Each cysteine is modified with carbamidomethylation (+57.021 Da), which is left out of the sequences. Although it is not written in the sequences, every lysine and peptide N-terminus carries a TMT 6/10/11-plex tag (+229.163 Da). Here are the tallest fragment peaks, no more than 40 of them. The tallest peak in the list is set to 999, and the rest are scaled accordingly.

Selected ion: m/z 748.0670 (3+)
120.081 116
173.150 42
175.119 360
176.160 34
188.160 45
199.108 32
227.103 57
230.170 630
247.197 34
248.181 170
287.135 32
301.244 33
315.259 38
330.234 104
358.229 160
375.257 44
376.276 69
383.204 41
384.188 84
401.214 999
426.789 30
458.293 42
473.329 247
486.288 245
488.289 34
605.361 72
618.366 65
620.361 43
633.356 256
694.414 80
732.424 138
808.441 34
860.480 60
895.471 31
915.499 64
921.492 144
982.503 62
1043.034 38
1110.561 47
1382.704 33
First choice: QQFVQSSSTFKDPER
Certainty: confident
Calculated monoisotopic mass: 2241.1795 Da; Bonds covered: 7 of 14; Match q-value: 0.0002; Source protein: Protocadherin 17 (Predicted) (Pcdh17, A6HU20); Location: 870-884; Residues whose order the peaks leave open: S6-D12, P13-E14
Fragment annotation: 120.081 [imm. F] | 175.119 [y1] | 199.108 [int. PE-CO] | 227.103 [int. PE] | 230.170 [tag ion] | 287.135 [y2-NH3] | 330.234 [a1] | 358.229 [b1] | 383.204 [y3-H2O] | 384.188 [y3-NH3] | 401.214 [y3] | 458.293 [a2] | 486.288 [b2] | 605.361 [a3] | 620.361 [int. FKD] | 633.356 [b3] | 732.424 [b4] | 860.480 [b5] | 921.492 [b12^2] | 1382.704 [y10]

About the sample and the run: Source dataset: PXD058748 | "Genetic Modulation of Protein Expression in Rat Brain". This sample is of Rattus norvegicus origin. The digesting enzyme was trypsin. Measured on Orbitrap Fusion (HCD).